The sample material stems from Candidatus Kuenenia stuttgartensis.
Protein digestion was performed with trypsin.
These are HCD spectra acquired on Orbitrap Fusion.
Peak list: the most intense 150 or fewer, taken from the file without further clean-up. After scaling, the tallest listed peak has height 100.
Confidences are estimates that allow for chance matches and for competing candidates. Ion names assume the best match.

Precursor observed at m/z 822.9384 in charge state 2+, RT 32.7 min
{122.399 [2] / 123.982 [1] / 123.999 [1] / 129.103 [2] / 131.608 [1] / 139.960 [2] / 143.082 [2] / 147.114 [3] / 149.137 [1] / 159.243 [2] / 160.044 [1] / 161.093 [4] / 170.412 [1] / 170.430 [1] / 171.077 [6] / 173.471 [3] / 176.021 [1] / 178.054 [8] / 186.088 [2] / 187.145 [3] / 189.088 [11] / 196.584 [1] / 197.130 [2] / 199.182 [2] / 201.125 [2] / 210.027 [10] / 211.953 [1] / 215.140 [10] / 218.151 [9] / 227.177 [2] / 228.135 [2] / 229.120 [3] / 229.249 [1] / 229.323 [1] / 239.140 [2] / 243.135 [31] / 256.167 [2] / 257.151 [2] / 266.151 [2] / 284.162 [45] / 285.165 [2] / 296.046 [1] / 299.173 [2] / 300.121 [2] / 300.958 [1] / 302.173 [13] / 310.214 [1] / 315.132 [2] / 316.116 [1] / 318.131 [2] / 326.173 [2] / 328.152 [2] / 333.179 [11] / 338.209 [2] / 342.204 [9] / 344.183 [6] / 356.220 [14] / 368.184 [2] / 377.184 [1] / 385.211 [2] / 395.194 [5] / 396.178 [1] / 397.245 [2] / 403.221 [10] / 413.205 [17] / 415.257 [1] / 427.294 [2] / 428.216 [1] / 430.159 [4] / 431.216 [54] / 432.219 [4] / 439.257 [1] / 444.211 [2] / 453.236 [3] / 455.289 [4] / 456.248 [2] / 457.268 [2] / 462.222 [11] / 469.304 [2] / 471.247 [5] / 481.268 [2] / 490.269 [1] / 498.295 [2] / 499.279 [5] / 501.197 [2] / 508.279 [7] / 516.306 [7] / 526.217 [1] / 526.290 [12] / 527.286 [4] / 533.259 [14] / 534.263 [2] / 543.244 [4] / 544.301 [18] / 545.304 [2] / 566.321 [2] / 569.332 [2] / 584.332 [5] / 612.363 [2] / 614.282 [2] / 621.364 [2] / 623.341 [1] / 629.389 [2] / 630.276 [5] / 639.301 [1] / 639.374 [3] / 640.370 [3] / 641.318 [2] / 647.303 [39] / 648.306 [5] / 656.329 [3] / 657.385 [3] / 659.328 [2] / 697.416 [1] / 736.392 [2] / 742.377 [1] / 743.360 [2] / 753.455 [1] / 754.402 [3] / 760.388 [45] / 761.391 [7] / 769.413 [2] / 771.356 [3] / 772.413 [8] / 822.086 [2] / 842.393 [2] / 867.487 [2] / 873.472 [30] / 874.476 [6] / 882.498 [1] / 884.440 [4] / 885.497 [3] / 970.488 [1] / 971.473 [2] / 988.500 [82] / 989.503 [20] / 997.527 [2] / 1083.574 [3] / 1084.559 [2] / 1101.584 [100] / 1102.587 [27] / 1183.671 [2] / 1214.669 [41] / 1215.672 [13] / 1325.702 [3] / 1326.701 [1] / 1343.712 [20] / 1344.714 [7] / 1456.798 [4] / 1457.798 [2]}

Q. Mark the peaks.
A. {"147.114": "y1", "218.151": "y2", "333.179": "y3", "462.222": "y4", "533.259": "y5", "647.303": "y6", "760.388": "y7", "873.472": "y8", "988.500": "y9", "1101.584": "y10", "1214.669": "y11", "1343.712": "y12", "1456.798": "y13", "189.088": "b2", "302.173": "b3", "431.216": "b4", "544.301": "b5", "657.385": "b6", "772.413": "b7", "885.497": "b8", "1183.671": "b11", "129.103": "y1-H2O", "201.125": "y2-NH3", "444.211": "y4-H2O", "630.276": "y6-NH3", "742.377": "y7-H2O", "743.360": "y7-NH3", "970.488": "y9-H2O", "971.473": "y9-NH3", "1083.574": "y10-H2O", "1084.559": "y10-NH3", "1325.702": "y12-H2O", "171.077": "b2-H2O", "284.162": "b3-H2O", "413.205": "b4-H2O", "526.290": "b5-H2O", "639.374": "b6-H2O", "754.402": "b7-H2O", "867.487": "b8-H2O", "161.093": "a2", "403.221": "a4", "516.306": "a5", "629.389": "a6", "186.088": "internal NA", "187.145": "internal TL-CO", "197.130": "internal TL-H2O", "199.182": "internal IL-CO", "215.140": "internal TL", "227.177": "internal IL", "228.135": "internal IN", "229.120": "internal LD", "243.135": "internal LE", "299.173": "internal INA", "315.132": "internal NAE", "316.116": "internal AED", "326.173": "internal TLE-H2O", "338.209": "internal LEI-H2O", "342.204": "internal ILD", "344.183": "internal TLE", "356.220": "internal LEI", "428.216": "internal INAE", "430.159": "internal NAED", "455.289": "internal ILDI", "456.248": "internal DIIN", "457.268": "internal TLEI", "469.304": "internal LEIL", "471.247": "internal EILD", "285.165": "b3-H2O isotope", "432.219": "b4 isotope", "534.263": "y5 isotope", "545.304": "b5 isotope", "648.306": "y6 isotope", "761.391": "y7 isotope", "874.476": "y8 isotope", "989.503": "y9 isotope", "1102.587": "y10 isotope", "1215.672": "y11 isotope", "1326.701": "y12-H2O isotope", "1344.714": "y12 isotope", "1457.798": "y13 isotope"}

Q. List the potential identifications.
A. {"STLEILDIINAEDAK": "99%"}

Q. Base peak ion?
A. m/z: 1101.584 | Ion: y10 | Description: the last 10 residues (LDIINAEDAK), charge 1+

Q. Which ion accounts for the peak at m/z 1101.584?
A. m/z 1101.584 is identified as y10, representing the last 10 residues (LDIINAEDAK), charge 1+.

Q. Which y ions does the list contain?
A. y1, y2, y3, y4, y5, y6, y7, y8, y9, y10, y11, y12 and y13.